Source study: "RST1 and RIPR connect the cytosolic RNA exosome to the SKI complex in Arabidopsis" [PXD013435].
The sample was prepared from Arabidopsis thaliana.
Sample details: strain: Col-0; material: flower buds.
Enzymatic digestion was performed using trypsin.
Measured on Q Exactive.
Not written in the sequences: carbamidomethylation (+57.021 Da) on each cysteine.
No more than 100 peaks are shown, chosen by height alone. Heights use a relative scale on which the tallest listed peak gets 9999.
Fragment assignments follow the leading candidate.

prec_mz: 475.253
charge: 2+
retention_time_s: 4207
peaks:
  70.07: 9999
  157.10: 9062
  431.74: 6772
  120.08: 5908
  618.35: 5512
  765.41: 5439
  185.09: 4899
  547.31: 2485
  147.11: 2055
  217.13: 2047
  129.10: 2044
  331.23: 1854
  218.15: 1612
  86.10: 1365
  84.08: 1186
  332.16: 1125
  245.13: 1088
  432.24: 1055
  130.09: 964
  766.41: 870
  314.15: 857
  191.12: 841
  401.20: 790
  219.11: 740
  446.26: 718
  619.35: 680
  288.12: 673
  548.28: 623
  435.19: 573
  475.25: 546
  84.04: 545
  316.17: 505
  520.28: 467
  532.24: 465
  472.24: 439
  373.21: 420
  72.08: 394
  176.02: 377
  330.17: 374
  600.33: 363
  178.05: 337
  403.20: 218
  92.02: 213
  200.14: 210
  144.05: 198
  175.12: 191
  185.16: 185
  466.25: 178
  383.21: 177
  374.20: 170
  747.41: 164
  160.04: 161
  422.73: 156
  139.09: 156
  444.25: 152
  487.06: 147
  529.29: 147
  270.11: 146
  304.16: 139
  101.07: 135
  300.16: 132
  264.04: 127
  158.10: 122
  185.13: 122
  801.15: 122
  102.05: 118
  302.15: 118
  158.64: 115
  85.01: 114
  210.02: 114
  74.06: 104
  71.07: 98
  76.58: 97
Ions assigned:
147.11,y1 +K
218.15,y2 +A
331.23,y3 +L
446.26,y4 +D
547.31,y5 +T
618.35,y6 +A
765.41,y7 +F
383.21,y7^2
431.74,y8^2 +P
185.09,b2 +SP
332.16,b3 +F
403.20,b4 +A
129.10,y1-H2O
130.09,y1-NH3
200.14,y2-H2O
600.33,y6-H2O
747.41,y7-H2O
374.20,y7-H2O^2
422.73,y8-H2O^2
314.15,b3-H2O
157.10,a2
466.25,prec-H2O^2
475.25,prec^2
185.13,int(LA)
191.12,int(FA-CO)
217.13,int(PF-CO)
219.11,int(FA)
245.13,int(PF)
270.11,int(ATD-H2O)
288.12,int(ATD)
300.16,int(DLA)
316.17,int(PFA)
330.17,int(TDL)
401.20,int(ATDL)
532.24,int(PFATD)
70.07,imm(P)
74.06,imm(T)
84.08,imm(K-NH3)
86.10,imm(L/I)
120.08,imm(F)
71.07,imm(P)+i
158.10,a2+i
432.24,y8^2+i
619.35,y6+i
Match: SPFATDLAK - very high, 99%
PTMs: none | Formula: C43H68N10O14 | Theoretical neutral mass: 948.4916 Da | Intensity explained: 91% | Measured neutral mass: 948.491 Da | Peptide ends: one end was not made by the enzyme